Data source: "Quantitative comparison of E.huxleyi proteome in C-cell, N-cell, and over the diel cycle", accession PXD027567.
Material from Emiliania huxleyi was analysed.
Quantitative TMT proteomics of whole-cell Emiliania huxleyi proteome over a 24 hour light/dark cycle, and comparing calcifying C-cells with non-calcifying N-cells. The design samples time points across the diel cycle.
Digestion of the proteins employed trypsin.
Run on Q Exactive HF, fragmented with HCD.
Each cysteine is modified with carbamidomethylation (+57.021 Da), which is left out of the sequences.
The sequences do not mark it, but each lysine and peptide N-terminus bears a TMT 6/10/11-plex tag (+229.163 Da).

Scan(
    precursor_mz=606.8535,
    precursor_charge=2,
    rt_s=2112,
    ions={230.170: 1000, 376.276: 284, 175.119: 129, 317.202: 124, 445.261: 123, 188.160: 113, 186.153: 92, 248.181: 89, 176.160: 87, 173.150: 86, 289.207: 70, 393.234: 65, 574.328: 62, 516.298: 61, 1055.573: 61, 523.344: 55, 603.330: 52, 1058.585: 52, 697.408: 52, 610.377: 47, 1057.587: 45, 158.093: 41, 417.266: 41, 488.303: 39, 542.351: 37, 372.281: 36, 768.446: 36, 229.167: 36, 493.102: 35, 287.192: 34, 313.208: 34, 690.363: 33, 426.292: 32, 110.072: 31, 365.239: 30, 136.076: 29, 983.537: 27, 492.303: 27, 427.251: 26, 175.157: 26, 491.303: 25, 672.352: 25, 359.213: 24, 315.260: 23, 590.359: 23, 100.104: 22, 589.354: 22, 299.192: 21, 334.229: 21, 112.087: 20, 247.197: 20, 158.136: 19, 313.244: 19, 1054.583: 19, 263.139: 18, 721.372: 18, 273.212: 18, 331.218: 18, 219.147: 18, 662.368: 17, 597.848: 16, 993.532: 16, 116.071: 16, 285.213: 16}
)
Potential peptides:
#1 SQASSFK (confidence 99%)
Formula: C48[13C]8H91N11[15N]2O16
Precursor mass error: +0.7 ppm
Share of listed intensity explained: 54%
Bond coverage: 6 of 6
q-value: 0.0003
Source protein: Uncharacterized protein (EMIHUDRAFT_438507, R1G3P4)
Residues: 92-98
Observed mass: 1211.692 Da
Residues whose order the peaks leave open: none
Peak labels: y1 at 376.276, y2 at 523.344, y3 at 610.377, y4 at 697.408, y5 at 768.446, b1 at 317.202, b2 at 445.261, b3 at 516.298, b4 at 603.330, b5 at 690.363, b2-H2O at 427.251, b5-H2O at 672.352, a1 at 289.207, a2 at 417.266, a3 at 488.303, a5 at 662.368, precursor-H2O^2+ at 597.848, cleaved tag at 230.170